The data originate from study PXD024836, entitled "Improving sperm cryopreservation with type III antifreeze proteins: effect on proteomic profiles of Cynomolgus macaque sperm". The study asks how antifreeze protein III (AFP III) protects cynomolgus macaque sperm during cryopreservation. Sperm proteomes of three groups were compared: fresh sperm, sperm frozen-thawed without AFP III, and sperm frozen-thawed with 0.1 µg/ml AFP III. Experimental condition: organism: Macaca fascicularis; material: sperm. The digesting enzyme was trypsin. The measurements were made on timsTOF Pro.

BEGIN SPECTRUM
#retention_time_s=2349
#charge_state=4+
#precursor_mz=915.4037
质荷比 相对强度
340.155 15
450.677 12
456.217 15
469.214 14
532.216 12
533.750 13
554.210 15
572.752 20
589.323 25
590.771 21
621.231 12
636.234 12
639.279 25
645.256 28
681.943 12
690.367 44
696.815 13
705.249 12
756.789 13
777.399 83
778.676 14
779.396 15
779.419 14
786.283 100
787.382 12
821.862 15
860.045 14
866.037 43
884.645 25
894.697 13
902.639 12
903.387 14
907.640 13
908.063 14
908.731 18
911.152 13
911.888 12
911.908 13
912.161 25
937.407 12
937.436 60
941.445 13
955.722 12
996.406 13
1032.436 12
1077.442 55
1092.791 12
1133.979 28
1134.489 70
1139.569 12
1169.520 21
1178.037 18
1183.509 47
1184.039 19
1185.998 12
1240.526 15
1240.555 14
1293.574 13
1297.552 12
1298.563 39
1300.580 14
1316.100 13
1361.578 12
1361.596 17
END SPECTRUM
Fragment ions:
* 340.155 = int(PQN)
* 456.217 = int(VNNQ)
* 469.214 = y8(2+)
* 554.210 = b10-18(2+)
* 589.323 = y5
* 621.231 = b6-18
* 636.234 = b11-17(2+)
* 690.367 = y6
* 696.815 = y12(2+)
* 777.399 = y7
* 786.283 = b7
* 908.063 = b24(3+)
* 911.152 = p-17(4+)
* 937.436 = y8
* 1077.442 = b19(2+)
* 1133.979 = b20(2+)
* 1134.489 = b20(2+)+i
* 1183.509 = b21(2+)
* 1240.555 = b22(2+)
* 1293.574 = y11
* 1297.552 = b23(2+)
* 1316.100 = y23-17(2+)
* 1361.596 = b24(2+)
Rank 1: C(pyrocam)IHSSAM(ox)PQNYQDSLGHEVIVNNQC(cam)STNSLQK
Match confidence: 0.35
Other contenders: none of these - 0.65